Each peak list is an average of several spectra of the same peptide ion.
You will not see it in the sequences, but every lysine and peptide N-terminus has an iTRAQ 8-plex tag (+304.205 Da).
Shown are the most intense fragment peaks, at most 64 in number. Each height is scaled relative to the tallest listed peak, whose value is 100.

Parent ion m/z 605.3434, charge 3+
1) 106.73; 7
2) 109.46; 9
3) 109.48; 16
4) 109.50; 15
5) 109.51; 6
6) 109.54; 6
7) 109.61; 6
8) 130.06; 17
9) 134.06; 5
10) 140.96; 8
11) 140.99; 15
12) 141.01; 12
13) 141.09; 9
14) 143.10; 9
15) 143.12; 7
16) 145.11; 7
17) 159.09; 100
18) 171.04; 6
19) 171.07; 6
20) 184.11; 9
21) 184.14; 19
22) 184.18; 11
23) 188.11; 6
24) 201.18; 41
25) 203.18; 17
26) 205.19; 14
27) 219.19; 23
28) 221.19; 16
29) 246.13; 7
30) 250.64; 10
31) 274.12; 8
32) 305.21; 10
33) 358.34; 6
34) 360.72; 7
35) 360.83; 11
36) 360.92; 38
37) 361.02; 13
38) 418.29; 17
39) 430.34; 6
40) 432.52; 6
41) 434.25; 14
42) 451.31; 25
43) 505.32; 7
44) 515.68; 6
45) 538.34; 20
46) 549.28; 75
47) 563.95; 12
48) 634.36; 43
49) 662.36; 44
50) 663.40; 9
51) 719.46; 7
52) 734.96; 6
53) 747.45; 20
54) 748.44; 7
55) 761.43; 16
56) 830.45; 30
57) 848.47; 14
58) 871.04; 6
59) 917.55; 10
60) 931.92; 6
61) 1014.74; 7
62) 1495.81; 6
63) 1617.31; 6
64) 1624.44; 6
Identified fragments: 451.31 is y1 +K | 538.34 is y2 +S | 434.25 is b1 +E | 549.28 is b2 +D | 662.36 is b3 +L | 761.43 is b4 +V | 848.47 is b5 +S | 830.45 is b5-H2O | 634.36 is a3 | 159.09 is imm(W) | 305.21 is cleaved tag
Candidate: EDLVSWLESK
How sure: 99%
Modified residues: only the fixed ones; Bonds covered: 7 of 9; Protein match: Pentatricopeptide repeat-containing protein At5g46580, chloroplastic (At5g46580, Q9LS25); Residues the ladder does not order: W6-E8

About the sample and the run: The sample comes from Arabidopsis thaliana. The data were collected using HCD fragmentation.